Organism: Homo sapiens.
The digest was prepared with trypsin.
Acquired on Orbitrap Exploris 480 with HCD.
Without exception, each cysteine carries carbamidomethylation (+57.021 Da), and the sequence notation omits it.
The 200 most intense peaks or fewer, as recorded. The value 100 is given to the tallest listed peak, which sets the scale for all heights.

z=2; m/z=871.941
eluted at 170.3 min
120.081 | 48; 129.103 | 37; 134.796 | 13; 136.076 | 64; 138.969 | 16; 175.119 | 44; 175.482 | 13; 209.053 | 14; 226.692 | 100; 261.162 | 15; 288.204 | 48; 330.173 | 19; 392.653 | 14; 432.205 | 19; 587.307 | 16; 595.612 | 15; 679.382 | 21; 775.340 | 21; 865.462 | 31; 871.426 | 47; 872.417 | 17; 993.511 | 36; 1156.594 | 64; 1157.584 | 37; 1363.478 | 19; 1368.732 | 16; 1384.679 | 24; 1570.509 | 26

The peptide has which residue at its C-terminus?
Arginine, symbol R.

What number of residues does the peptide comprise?
Length: 14 residues.

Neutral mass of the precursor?
The expression (m/z − 1.00728) × 2 evaluates to 1741.867 Da.

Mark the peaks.
175.12,y1
288.20,y2
679.38,y5
865.46,y6
993.51,y7
1156.59,y8
587.31,b6
136.08,imm. Y

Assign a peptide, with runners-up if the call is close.
SGLTEVYQWYLDLR
Probability correct: 99%
Also possible: -

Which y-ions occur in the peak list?
y1, y2, y5, y6, y7 and y8.

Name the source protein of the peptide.
Asparaginyl-tRNA synthetase (NARS2, Q96I59), residues 422 to 435.

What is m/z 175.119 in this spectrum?
The peak at m/z 175.119 comes from y1, that is, the last residue (R), charge 1+.

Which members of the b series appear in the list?
b6.